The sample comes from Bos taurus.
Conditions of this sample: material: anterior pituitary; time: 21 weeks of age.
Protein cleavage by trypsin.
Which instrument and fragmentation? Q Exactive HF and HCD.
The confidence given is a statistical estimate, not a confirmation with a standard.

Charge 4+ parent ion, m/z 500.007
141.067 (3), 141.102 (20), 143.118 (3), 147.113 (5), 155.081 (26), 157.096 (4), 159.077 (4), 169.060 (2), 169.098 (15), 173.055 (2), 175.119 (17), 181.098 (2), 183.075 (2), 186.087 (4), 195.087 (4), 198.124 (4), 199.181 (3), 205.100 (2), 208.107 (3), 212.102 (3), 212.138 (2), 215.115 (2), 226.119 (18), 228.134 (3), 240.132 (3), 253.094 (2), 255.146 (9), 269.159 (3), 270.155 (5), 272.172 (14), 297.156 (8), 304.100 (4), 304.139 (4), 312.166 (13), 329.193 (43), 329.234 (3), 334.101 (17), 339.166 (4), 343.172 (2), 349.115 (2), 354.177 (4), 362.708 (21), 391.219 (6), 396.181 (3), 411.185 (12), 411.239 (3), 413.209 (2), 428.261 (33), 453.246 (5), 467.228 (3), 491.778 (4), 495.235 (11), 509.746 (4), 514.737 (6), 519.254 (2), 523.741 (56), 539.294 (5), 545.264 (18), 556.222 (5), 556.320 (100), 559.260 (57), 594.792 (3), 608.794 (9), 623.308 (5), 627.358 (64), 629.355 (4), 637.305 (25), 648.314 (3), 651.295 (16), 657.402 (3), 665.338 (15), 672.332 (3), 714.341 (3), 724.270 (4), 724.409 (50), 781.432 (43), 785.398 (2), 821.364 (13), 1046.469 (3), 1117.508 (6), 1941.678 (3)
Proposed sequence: HGNRGEP[Oxidation]GPAGAVGPAGAVGPR
Confidence: favoured
Measured neutral mass: 1995.999 Da
Assigned peaks: y1 175.119 | y2 272.172 | y3 329.193 | y4 428.261 | y6 556.320 | y7 627.358 | y8 724.409 | y8++ 362.708 | y9 781.432 | y9++ 391.219 | b2 195.087 | b6 651.295 | b8 821.364 | b8++ 411.185 | b10++ 495.235 | b11 1046.469 | b11++ 523.741 | b12 1117.508 | b12++ 559.260 | b13++ 608.794 | b14++ 637.305 | y2-NH3 255.146 | y3-NH3 312.166 | y4-NH3 411.239 | y6-NH3 539.294 | b11-H2O++ 514.737 | internal PA-CO 141.102 | internal GP 155.081 | internal VG 157.096 | internal PA 169.098 | internal GPA 226.119 | internal GAV 228.134 | internal PAGA 297.156 | internal P[Oxidation]GPA 339.166 | internal RGE 343.172 | internal PAGAVG 453.246